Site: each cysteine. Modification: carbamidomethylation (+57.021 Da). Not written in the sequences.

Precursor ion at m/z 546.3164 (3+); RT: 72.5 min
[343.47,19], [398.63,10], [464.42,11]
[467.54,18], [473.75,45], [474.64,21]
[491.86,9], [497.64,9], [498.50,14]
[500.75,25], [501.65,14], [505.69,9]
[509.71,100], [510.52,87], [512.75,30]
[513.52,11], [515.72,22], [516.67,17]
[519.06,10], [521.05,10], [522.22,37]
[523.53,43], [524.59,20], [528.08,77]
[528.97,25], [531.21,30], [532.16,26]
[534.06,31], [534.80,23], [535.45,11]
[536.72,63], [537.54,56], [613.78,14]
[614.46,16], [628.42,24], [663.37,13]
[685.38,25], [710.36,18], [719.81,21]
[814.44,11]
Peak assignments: 531.21 y5 | 628.42 y6 | 685.38 y7 | 814.44 y8 | 464.42 y9²⁺ | 521.05 y10²⁺ | 613.78 y12²⁺ | 663.37 y13²⁺ | 719.81 y14²⁺ | 512.75 y15³⁺ | 710.36 b7
ID: TPLVSVLLEGPPHSGK[+6.0201], 0.99
Molecular formula: C68[13C]6H123N19O22; Theoretical neutral mass: 1635.9291 Da; Error: -1.1 ppm; Backbone bonds with an ion: 10 of 15; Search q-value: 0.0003; Protein match: Vesicle-fusing ATPase (Nsf, P46460); Protein's organism: Mus musculus; Residues the ladder does not order: S5-V6, P12-K16

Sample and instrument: The sample was prepared from Mus musculus. Sample conditions: strain: TtT/GF; material: cultured cells; silac mix: vehicle (light) and TGFβ (heavy); fraction: fraction 14. Protease used: trypsin. Instrument used: LTQ Orbitrap. Fragment m/z values are accurate only to about 0.5.